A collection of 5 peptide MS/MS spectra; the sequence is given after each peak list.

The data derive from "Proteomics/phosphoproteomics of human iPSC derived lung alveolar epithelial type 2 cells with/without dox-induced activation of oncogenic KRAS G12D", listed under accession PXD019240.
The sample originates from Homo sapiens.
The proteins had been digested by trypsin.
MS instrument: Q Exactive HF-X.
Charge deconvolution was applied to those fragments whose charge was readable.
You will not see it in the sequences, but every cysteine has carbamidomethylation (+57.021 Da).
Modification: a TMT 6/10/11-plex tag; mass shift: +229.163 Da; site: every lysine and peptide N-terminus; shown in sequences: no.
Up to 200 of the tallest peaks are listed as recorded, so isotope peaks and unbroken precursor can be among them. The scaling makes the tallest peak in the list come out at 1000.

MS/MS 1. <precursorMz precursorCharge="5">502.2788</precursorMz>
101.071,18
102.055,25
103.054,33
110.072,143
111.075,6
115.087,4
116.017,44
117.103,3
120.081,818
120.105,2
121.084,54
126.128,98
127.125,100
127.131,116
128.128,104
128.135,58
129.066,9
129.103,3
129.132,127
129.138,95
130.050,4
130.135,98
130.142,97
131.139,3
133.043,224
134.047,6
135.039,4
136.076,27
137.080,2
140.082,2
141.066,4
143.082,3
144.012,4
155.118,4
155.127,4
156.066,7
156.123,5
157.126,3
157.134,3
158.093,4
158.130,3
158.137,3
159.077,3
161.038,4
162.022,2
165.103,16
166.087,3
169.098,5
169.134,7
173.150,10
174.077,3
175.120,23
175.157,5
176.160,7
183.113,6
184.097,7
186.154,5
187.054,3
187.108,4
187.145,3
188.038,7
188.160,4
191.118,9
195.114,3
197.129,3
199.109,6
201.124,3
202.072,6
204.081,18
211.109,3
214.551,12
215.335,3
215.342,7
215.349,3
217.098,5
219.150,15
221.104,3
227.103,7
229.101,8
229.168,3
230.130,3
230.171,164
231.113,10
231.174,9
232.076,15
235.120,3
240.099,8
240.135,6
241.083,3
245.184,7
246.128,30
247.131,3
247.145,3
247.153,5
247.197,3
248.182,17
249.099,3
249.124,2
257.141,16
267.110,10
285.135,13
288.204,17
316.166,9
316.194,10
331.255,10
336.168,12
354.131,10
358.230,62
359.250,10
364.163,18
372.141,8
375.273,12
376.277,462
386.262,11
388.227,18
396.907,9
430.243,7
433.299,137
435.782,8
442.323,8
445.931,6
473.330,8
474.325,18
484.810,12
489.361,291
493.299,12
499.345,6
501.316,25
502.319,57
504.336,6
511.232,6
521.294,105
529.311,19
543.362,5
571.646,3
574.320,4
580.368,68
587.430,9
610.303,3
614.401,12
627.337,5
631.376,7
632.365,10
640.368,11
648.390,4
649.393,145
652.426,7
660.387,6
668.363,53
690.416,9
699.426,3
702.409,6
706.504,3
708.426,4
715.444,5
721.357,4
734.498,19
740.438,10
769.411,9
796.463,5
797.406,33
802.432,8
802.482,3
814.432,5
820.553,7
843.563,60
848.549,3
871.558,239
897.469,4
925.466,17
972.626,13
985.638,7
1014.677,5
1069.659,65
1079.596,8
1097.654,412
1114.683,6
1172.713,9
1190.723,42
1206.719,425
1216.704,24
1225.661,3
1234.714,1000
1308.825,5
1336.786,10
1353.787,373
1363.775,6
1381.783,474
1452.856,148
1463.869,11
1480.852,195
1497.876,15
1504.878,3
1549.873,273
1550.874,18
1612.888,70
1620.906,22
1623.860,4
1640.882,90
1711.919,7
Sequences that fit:
1. KFHPEHFVCAFCLK, 99%
Chemical formula: C109[13C]12H182N25[15N]3O25S2 | Precursor mass error: -0.4 ppm | Cleavages seen: 13 of 13 | Protein's organism: Homo sapiens | Observed mass: 2506.358 Da
Assignments: E immonium (102.055); H immonium (110.072); H immonium+i (111.075); F immonium (120.081); F immonium+i (121.084); reporter ion (126.128); reporter ion (127.125); reporter ion (127.131); reporter ion (128.128); reporter ion (128.135); reporter ion (129.132); reporter ion (129.138); reporter ion (130.135); reporter ion (130.142); reporter ion (131.139); C(cam) immonium (133.043); C(cam) immonium+i (134.047); internal-PE-CO (199.109); internal-CA-CO (204.081); internal-FV-CO (219.150); internal-PE (227.103); intact tag (230.171); intact tag+i (231.174); internal-CA (232.076); internal-HP (235.120); y2^2 (245.184); internal-FV (247.145); internal-EH-H2O (249.099); internal-FH-CO (257.141); internal-EH (267.110); internal-FH (285.135); y1-NH3 (359.250); internal-HPE (364.163); y1 (376.277); b4^2 (484.810); y2 (489.361); internal-FHPE (511.232); b1 (587.430); internal-PEHFV (610.303); y3-NH3 (632.365); y3 (649.393); a2 (706.504); b2 (734.498); y4 (796.463); a3 (843.563); b3 (871.558); a5 (1069.659); b5 (1097.654); a6 (1206.719); b6-H2O (1216.704); b6 (1234.714); a7 (1353.787); b7-H2O (1363.775); b7 (1381.783); a8 (1452.856); b8 (1480.852); a9 (1612.888); b9-NH3 (1623.860); b9 (1640.882); b10 (1711.919)

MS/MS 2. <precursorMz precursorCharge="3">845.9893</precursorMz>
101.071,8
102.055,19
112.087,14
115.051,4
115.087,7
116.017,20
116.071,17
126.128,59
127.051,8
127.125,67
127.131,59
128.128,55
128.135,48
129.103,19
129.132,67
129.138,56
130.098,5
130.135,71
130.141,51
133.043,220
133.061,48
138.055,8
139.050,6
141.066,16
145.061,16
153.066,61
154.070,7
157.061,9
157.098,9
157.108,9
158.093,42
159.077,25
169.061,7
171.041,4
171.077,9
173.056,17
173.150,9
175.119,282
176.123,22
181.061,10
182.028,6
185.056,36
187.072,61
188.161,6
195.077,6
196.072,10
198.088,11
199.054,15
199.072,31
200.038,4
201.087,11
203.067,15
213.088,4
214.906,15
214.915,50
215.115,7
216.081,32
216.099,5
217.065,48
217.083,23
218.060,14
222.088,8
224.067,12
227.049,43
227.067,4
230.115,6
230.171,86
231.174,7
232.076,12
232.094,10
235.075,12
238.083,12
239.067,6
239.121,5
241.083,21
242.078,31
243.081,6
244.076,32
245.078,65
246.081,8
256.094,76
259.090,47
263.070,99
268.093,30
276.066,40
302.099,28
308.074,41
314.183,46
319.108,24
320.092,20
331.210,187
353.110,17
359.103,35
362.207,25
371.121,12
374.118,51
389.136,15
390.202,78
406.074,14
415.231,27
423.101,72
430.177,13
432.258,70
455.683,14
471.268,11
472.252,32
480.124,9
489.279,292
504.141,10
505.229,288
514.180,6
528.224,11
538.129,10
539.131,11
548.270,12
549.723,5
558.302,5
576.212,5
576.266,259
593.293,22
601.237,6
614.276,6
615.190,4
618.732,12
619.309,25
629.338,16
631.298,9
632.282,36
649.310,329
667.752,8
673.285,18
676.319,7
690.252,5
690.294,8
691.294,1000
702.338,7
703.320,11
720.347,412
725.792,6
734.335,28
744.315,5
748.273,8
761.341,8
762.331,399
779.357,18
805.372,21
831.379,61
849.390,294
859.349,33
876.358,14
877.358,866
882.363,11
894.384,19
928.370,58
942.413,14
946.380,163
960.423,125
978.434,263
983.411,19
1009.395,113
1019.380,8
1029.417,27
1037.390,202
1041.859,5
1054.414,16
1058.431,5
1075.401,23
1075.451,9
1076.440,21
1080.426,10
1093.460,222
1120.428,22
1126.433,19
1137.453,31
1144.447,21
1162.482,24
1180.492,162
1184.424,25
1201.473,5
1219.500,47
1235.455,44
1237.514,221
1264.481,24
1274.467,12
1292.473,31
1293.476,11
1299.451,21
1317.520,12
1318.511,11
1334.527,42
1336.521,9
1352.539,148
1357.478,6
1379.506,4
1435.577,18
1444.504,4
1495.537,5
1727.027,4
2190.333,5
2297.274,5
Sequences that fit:
1. CDADADCM[Oxidation]DGSDEEACGTGVR, 99%
Chemical formula: C91[13C]4H151N28[15N]O44S4 | Precursor mass error: +0.1 ppm | Cleavages seen: 19 of 20 | Protein's organism: Homo sapiens | Observed mass: 2534.946 Da
Assignments: E immonium (102.055); R-NH3 immonium (112.087); reporter ion (126.128); internal-GS-H2O (127.051); reporter ion (127.125); reporter ion (127.131); reporter ion (128.128); reporter ion (128.135); internal-GV-CO (129.103); reporter ion (129.132); reporter ion (129.138); reporter ion (130.135); reporter ion (130.141); C(cam) immonium (133.043); internal-GT-H2O (141.066); internal-GS (145.061); internal-GV (157.098); y1-H2O (157.108); y1-NH3 (158.093); internal-GT (159.077); internal-DG (173.056); y1 (175.119); y1+i (176.123); internal-SD-H2O (185.056); internal-DA (187.072); internal-GTG-H2O (198.088); internal-EA (201.087); internal-SD (203.067); internal-GTG (216.099); internal-DE-CO (217.083); internal-CG (218.060); internal-DE-H2O (227.067); intact tag (230.171); intact tag+i (231.174); internal-AC (232.076); internal-M[Oxidation]D-CO (235.075); internal-DE (245.078); internal-DE+i (246.081); internal-M[Oxidation]D (263.070); internal-DC (276.066); internal-DAD (302.099); internal-CM[Oxidation] (308.074); y3-NH3 (314.183); internal-CGT (319.108); internal-M[Oxidation]DG (320.092); y3 (331.210); a1 (362.207); internal-DEE (374.118); b1 (390.202); y4-NH3 (415.231); internal-DCM[Oxidation] (423.101); y4 (432.258); y5-H2O (471.268); y5-NH3 (472.252); internal-CM[Oxidation]DG (480.124); y5 (489.279); b2 (505.229); internal-DCM[Oxidation]D (538.129); a3 (548.270); b3 (576.266); y6-H2O (631.298); y6-NH3 (632.282); y6 (649.310); b4-H2O (673.285); b4 (691.294); y7-H2O (702.338); y7-NH3 (703.320); y7 (720.347); a5 (734.335); b5-H2O (744.315); b5 (762.331); y8-H2O (831.379); y8 (849.390); b6-H2O (859.349); b6 (877.358); y9-H2O (960.423); y9 (978.434); a7 (1009.395); b7-H2O (1019.380); b7 (1037.390); y10-H2O (1075.451); y10-NH3 (1076.440); y10 (1093.460); b8-CH4SO (1120.428); y11-H2O (1162.482); y11 (1180.492); b8 (1184.424); y12-H2O (1219.500); b9-CH4SO (1235.455); y12 (1237.514); b10-CH4SO (1292.473); b10-CH4SO+i (1293.476); b9 (1299.451); y13-H2O (1334.527); y13 (1352.539); b11-CH4SO (1379.506); y14-CH4SO (1435.577)

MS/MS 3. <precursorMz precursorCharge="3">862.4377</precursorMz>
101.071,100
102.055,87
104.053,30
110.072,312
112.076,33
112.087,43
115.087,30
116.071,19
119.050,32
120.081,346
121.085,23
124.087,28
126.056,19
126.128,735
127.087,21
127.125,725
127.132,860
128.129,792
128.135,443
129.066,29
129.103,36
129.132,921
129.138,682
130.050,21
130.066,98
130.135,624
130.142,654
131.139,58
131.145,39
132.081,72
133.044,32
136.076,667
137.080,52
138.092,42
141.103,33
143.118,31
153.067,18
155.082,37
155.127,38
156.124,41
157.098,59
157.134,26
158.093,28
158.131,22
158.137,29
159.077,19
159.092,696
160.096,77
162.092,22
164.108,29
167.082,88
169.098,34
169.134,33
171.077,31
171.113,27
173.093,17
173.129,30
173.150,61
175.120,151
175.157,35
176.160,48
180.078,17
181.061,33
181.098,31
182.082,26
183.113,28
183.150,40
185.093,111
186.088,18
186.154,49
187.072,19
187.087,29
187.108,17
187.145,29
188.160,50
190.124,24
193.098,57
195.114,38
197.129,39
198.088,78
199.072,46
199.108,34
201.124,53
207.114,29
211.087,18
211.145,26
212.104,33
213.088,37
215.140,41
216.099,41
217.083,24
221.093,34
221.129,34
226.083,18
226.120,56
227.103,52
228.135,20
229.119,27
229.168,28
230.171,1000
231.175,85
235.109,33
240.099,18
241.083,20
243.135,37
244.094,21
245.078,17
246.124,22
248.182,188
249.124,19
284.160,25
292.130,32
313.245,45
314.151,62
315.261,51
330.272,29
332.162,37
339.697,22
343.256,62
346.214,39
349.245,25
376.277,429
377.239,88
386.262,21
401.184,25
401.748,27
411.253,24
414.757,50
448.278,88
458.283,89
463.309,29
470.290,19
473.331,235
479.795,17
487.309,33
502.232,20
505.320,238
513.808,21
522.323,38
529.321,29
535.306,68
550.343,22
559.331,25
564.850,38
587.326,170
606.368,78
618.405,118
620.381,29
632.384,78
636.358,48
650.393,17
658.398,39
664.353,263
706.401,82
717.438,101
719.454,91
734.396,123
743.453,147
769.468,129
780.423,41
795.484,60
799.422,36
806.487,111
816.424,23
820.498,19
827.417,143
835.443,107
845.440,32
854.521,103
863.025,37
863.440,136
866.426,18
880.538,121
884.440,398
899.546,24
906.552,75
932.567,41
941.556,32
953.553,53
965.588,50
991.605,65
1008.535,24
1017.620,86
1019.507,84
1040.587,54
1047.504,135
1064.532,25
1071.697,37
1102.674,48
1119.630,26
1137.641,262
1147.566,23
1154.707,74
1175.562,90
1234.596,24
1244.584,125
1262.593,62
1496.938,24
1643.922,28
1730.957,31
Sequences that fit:
1. FASEYGYQSWPSFSTLEK, 99%
Chemical formula: C116[13C]8H175N23[15N]2O35 | Precursor mass error: +0.8 ppm | Cleavages seen: 17 of 17 | Protein's organism: Homo sapiens | Observed mass: 2584.291 Da
Assignments: Q immonium (101.071); E immonium (102.055); F immonium (120.081); F immonium+i (121.085); reporter ion (126.128); reporter ion (127.125); reporter ion (127.132); reporter ion (128.129); reporter ion (128.135); reporter ion (129.132); reporter ion (129.138); reporter ion (130.135); reporter ion (130.142); reporter ion (131.139); reporter ion (131.145); Y immonium (136.076); Y immonium+i (137.080); internal-PS-CO (157.098); internal-AS (159.077); W immonium (159.092); W immonium+i (160.096); internal-PS-H2O (167.082); internal-PS (185.093); internal-TL-CO (187.145); internal-YG-CO (193.098); internal-TL-H2O (197.129); internal-QS-H2O (198.088); internal-SE-H2O (199.072); internal-SF-CO (207.114); internal-TL (215.140); internal-QS (216.099); internal-SE (217.083); internal-YG (221.093); intact tag (230.171); intact tag+i (231.175); internal-SF (235.109); internal-LE (243.135); internal-YQ (292.130); internal-PSF-H2O (314.151); internal-PSF (332.162); a1 (349.245); y1 (376.277); b1 (377.239); b2 (448.278); y2-H2O (487.309); y2 (505.320); b3 (535.306); y3 (618.405); a4 (636.358); b4 (664.353); y4 (719.454); a5 (799.422); y5 (806.487); b5 (827.417); b6-H2O (866.426); b6 (884.440); y6 (953.553); a7 (1019.507); y7 (1040.587); b7 (1047.504); y8-H2O (1119.630); y8 (1137.641); a8 (1147.566); b8 (1175.562); a9 (1234.596); b9-H2O (1244.584); b9 (1262.593)

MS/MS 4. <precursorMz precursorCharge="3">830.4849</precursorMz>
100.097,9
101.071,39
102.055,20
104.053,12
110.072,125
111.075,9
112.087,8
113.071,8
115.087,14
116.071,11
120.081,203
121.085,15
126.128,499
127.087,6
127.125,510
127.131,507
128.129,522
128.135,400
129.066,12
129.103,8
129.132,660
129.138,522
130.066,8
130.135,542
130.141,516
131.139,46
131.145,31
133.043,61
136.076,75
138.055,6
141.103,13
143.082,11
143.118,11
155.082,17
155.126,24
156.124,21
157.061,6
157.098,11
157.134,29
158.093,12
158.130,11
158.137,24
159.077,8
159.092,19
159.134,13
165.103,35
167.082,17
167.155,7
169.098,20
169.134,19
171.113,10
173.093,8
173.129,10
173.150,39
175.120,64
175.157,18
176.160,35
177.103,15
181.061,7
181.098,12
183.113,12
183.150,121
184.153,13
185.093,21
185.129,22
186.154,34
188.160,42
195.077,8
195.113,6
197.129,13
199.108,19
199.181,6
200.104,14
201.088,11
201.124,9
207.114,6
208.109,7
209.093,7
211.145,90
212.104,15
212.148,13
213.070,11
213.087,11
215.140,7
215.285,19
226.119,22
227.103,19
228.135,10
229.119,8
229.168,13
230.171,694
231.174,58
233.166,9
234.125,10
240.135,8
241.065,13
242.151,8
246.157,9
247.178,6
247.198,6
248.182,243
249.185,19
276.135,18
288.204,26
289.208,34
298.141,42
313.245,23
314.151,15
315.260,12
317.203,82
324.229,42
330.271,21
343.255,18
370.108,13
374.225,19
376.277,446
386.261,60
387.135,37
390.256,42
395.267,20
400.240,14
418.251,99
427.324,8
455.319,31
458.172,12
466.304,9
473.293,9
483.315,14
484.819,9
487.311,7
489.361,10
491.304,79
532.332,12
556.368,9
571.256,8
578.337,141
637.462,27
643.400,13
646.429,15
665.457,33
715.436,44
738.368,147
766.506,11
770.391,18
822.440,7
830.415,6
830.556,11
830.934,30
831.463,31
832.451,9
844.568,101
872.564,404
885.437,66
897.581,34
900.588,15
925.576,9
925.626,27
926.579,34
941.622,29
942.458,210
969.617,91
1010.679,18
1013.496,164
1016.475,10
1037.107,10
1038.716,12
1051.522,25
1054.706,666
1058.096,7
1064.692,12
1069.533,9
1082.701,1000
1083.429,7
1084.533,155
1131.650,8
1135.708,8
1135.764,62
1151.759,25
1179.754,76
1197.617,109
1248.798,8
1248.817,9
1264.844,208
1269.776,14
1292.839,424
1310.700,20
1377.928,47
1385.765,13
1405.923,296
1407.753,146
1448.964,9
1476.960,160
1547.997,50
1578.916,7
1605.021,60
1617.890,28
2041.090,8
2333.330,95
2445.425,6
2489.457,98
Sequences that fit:
1. STPKPIPILAAGFCSDK, 99%
Chemical formula: C105[13C]12H192N23[15N]3O30S | Precursor mass error: -0.1 ppm | Cleavages seen: 15 of 16 | Protein's organism: Homo sapiens | Observed mass: 2488.433 Da
Assignments: internal-AG-CO (101.071); internal-AA-CO (115.087); F immonium (120.081); F immonium+i (121.085); reporter ion (126.128); reporter ion (127.125); reporter ion (127.131); reporter ion (128.129); reporter ion (128.135); internal-AG (129.066); reporter ion (129.132); reporter ion (129.138); reporter ion (130.135); reporter ion (130.141); reporter ion (131.139); reporter ion (131.145); C(cam) immonium (133.043); internal-AA (143.082); internal-LA-CO (157.134); internal-TP-CO (171.113); internal-TP-H2O (181.098); internal-PI-CO (183.150); internal-PI-CO+i (184.153); internal-LA (185.129); internal-TP (199.108); internal-AAG (200.104); internal-PI (211.145); internal-PI+i (212.148); intact tag (230.171); intact tag+i (231.174); y2^2 (246.157); internal-AGF (276.135); a1 (289.208); b1 (317.203); internal-IPI (324.229); y1 (376.277); a2 (390.256); internal-PILA (395.267); b2-H2O (400.240); b2 (418.251); internal-PK-CO (427.324); internal-PK (455.319); internal-PILAA (466.304); y2-H2O (473.293); a3 (487.311); y2 (491.304); internal-TPK (556.368); y3 (578.337); internal-PKPI (665.457); y4 (738.368); a4 (844.568); b4 (872.564); y5 (885.437); a5 (941.622); y6 (942.458); b5 (969.617); y7 (1013.496); a6 (1054.706); b6-H2O (1064.692); b6 (1082.701); y8 (1084.533); a7 (1151.759); b7 (1179.754); y9 (1197.617); a8 (1264.844); b8 (1292.839); y10 (1310.700); a9 (1377.928); b9 (1405.923); y11 (1407.753); a10 (1448.964); b10 (1476.960); b11 (1547.997); b12 (1605.021); y13 (1617.890); precursor (2489.457)

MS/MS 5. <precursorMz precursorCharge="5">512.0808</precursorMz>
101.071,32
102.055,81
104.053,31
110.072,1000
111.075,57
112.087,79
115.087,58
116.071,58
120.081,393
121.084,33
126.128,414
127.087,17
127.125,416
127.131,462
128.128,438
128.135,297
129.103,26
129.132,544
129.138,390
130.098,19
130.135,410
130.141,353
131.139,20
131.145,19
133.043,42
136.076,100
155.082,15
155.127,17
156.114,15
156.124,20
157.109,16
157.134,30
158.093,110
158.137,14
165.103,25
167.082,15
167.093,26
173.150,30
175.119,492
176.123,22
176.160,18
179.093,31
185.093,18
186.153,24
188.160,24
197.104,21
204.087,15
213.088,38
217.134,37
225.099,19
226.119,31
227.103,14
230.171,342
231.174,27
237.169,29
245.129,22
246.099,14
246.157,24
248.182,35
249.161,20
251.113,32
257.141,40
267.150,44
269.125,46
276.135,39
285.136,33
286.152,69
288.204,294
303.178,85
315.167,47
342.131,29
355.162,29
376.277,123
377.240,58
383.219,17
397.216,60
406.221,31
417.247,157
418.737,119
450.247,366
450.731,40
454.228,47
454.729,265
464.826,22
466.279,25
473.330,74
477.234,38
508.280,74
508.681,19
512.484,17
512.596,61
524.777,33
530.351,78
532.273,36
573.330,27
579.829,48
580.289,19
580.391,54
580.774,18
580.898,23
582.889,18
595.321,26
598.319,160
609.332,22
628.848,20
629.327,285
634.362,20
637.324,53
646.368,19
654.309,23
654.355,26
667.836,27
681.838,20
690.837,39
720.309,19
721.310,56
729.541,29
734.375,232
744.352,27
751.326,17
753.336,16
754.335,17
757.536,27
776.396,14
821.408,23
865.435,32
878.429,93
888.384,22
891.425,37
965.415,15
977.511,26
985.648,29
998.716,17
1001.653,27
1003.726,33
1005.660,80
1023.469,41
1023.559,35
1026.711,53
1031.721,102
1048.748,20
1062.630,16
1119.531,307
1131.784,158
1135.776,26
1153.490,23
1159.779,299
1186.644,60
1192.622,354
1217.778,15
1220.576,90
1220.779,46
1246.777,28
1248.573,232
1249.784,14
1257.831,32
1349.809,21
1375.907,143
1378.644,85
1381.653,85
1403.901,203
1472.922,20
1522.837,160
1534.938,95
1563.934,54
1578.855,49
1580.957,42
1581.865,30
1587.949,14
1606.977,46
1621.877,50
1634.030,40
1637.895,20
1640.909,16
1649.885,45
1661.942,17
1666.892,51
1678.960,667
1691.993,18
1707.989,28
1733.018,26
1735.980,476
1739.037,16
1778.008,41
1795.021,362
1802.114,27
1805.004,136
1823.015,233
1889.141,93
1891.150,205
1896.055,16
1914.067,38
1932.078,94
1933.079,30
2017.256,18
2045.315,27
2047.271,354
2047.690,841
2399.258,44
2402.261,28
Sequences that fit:
1. SKKQPFCDGSHFFQR, 99%
Chemical formula: C107[13C]12H181N28[15N]3O29S | Precursor mass error: +0.0 ppm | Cleavages seen: 10 of 14 | Protein's organism: Homo sapiens | Observed mass: 2555.368 Da
Assignments: Q immonium (101.071); H immonium (110.072); H immonium+i (111.075); R-NH3 immonium (112.087); F immonium (120.081); F immonium+i (121.084); reporter ion (126.128); reporter ion (127.125); reporter ion (127.131); reporter ion (128.128); reporter ion (128.135); reporter ion (129.132); reporter ion (129.138); reporter ion (130.135); reporter ion (130.141); reporter ion (131.139); reporter ion (131.145); C(cam) immonium (133.043); y1-H2O (157.109); y1-NH3 (158.093); y1 (175.119); y1+i (176.123); intact tag (230.171); intact tag+i (231.174); y2-NH3 (286.152); y2 (303.178); y3 (450.247); precursor-NH3^5 (508.681); y4-NH3 (580.289); b4^2 (580.391); b4^2+i (580.898); y5 (734.375); y12-H2O^2 (754.335); y6 (821.408); y7 (878.429); a3 (1003.726); b3 (1031.721); a4 (1131.784); y9 (1153.490); b4 (1159.779); a6 (1375.907); b6 (1403.901); b7 (1563.934); b8-NH3 (1661.942); b8 (1678.960); a9 (1707.989); b9 (1735.980); a10 (1795.021); b10-H2O (1805.004); b10 (1823.015)